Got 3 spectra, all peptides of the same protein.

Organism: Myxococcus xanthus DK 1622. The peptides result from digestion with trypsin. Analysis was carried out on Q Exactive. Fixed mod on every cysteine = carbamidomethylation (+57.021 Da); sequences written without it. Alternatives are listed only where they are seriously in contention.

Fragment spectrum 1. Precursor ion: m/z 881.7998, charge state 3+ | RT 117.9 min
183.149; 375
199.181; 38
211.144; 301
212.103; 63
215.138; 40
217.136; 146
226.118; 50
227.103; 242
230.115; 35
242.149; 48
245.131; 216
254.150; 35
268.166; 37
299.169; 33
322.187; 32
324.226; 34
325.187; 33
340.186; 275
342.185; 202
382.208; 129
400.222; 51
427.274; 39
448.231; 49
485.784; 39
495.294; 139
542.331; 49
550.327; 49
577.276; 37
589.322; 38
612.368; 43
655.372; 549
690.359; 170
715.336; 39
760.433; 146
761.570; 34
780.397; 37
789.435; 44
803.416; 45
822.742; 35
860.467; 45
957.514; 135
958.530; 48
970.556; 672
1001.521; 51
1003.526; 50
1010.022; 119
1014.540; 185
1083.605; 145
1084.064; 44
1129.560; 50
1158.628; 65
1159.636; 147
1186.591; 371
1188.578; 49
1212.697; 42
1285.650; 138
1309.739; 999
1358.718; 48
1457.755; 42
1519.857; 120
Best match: GIQTIVIGFGAETAVGDGPAVLEAMAR
Assignment confidence: confident
Assigned peaks: [(226.118, "int(GPA)"), (268.166, "int(PAV)"), (299.169, "b3"), (325.187, "int(GPAV)"), (382.208, "b4-H2O"), (400.222, "b4"), (448.231, "y4"), (495.294, "b5-H2O"), (577.276, "y5"), (612.368, "b6"), (690.359, "y6"), (789.435, "y7"), (860.467, "y8"), (957.514, "y9"), (1014.540, "y10"), (1129.560, "y11"), (1186.591, "y12"), (1285.650, "y13"), (1358.718, "b14"), (1457.755, "y15")]

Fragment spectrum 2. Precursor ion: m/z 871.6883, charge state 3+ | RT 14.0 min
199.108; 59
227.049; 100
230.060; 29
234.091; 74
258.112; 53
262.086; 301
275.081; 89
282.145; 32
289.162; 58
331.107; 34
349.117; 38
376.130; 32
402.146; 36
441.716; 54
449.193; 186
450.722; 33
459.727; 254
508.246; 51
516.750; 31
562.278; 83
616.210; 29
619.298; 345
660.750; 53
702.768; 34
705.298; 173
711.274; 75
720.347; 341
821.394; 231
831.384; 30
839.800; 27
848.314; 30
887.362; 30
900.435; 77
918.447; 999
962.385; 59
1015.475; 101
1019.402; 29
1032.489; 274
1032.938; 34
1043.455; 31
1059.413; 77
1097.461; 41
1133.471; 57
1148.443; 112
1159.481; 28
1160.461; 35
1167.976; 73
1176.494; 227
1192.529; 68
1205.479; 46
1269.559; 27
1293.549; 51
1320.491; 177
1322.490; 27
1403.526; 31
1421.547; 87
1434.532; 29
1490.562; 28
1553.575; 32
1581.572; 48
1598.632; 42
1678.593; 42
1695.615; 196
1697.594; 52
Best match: TCSAERPCGEGDTCNPTTGLCNR
Assignment confidence: confident
Assigned peaks: [(199.108, "int(PT)"), (234.091, "a2"), (262.086, "b2"), (275.081, "int(CN)"), (289.162, "y2"), (331.107, "b3-H2O"), (349.117, "b3"), (376.130, "int(TCN)"), (402.146, "b4-H2O"), (449.193, "y3"), (450.722, "y8-H2O²⁺"), (459.727, "y8²⁺"), (516.750, "y9²⁺"), (562.278, "y4"), (619.298, "y5"), (660.750, "b12²⁺"), (702.768, "b13-NH3²⁺"), (705.298, "b6"), (711.274, "b13²⁺"), (720.347, "y6"), (821.394, "y7"), (839.800, "b15-NH3²⁺"), (848.314, "b15²⁺"), (900.435, "y8-H2O"), (918.447, "y8"), (962.385, "b8"), (1019.402, "b9"), (1032.489, "y9"), (1032.938, "y18²⁺"), (1097.461, "y19²⁺"), (1148.443, "b10"), (1167.976, "y21-NH3²⁺"), (1176.494, "y21²⁺"), (1192.529, "y10"), (1205.479, "b11"), (1320.491, "b12"), (1403.526, "b13-H2O"), (1421.547, "b13"), (1553.575, "a14"), (1581.572, "b14"), (1678.593, "b15-NH3"), (1695.615, "b15")]

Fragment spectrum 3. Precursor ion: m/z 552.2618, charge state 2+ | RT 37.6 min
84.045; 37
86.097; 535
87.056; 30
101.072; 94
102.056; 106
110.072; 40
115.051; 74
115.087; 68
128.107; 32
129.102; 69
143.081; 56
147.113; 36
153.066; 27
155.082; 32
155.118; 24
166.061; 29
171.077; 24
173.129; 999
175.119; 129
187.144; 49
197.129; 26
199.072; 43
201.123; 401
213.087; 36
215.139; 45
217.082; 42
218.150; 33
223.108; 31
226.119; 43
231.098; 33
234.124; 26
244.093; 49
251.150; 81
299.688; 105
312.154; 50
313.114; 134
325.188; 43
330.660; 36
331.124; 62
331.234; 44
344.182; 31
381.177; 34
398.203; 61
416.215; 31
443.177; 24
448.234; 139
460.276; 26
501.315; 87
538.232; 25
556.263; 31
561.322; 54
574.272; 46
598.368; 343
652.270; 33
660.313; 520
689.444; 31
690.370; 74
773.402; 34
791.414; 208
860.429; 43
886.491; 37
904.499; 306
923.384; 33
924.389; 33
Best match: GGESIPDLCR
Assignment confidence: confident
Assigned peaks: [(84.045, "immonium E-H2O"), (86.097, "immonium L/I"), (87.056, "a2"), (102.056, "immonium E"), (115.051, "b2"), (175.119, "y1"), (244.093, "b3"), (313.114, "b4-H2O"), (330.660, "y5²⁺"), (331.124, "b4"), (448.234, "y3"), (660.313, "y5"), (773.402, "y6"), (860.429, "y7")]
Another precursor seems to contribute: TVLTETELAK, charge 2, m/z 552.81; its peaks: y1 147.113, b2 201.123, y2 218.150, y3 331.234, y4 460.276, y5 561.322, y6 690.370, y7 791.414, y8 904.499

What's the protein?
Adventurous gliding motility protein CglB (cglB, Q1D7V5).

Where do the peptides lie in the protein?
GGESIPDLCR (127-136), GIQTIVIGFGAETAVGDGPAVLEAMAR (265-291), TCSAERPCGEGDTCNPTTGLCNR (298-320).

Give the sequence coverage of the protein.
Together they cover 60 out of 416 residues (14%).